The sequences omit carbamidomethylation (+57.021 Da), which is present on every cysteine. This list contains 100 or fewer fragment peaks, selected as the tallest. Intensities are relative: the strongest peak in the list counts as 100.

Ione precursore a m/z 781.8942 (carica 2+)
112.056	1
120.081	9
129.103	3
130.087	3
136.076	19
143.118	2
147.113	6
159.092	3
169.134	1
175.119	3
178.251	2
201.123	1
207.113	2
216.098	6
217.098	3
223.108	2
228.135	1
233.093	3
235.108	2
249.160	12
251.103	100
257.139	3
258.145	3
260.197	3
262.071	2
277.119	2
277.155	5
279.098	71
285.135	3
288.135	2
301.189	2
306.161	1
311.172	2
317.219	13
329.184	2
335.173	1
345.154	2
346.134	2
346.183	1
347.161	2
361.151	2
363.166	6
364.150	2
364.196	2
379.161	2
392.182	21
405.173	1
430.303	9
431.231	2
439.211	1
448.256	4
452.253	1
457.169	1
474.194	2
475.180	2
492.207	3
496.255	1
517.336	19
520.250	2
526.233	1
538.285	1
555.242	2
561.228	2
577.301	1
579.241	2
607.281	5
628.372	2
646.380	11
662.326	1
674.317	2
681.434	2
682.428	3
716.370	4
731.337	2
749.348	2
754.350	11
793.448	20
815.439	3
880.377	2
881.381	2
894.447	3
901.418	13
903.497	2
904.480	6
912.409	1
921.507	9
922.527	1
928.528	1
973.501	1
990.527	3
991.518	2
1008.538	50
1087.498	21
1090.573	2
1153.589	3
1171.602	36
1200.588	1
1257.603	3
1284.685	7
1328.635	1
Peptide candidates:
#1 DYLYSQFESLGLK (confidence 0.99)
Elemental formula: C73H107N15O23 | Error: +4.7 ppm | Share of listed intensity explained: 74% | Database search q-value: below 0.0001 | Observed mass: 1561.774 Da | Stretches of unproven order: D1-Y2
Fragment matches:
147.113,y1 +K
260.197,y2 +L
317.219,y3 +G
430.303,y4 +L
517.336,y5 +S
646.380,y6 +E
793.448,y7 +F
921.507,y8 +Q
1008.538,y9 +S
1171.602,y10 +Y
1284.685,y11 +L
279.098,b2 +DY
392.182,b3 +L
555.242,b4 +Y
129.103,y1-H2O
130.087,y1-NH3
628.372,y6-H2O
903.497,y8-H2O
904.480,y8-NH3
452.253,y8-H2O²⁺
990.527,y9-H2O
991.518,y9-NH3
496.255,y9-NH3²⁺
1153.589,y10-H2O
577.301,y10-H2O²⁺
251.103,a2
201.123,internal SL
216.098,internal SQ
249.160,internal YL-CO
258.145,internal SLG
277.119,internal FE
277.155,internal YL
361.151,internal YSQ-H2O
364.150,internal FES
379.161,internal YSQ
492.207,internal SQFE
526.233,internal YSQF
120.081,immonium F
136.076,immonium Y
Another precursor seems to contribute: FSAGIWFFSGSNSR (2+), giving y1 175.119, b2 235.108, b4 363.166, y5 520.250, y6 607.281, b6 662.326, y7 754.350, y8 901.418, y9 1087.498, y10 1200.588, y11 1257.603, y12 1328.635

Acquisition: Sample organism: Moorella thermoacetica ATCC 39073. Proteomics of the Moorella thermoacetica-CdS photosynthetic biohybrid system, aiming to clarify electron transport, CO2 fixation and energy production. Proteins were proteolysed with trypsin. Mass spectrometer Orbitrap Fusion Lumos, fragmentation HCD.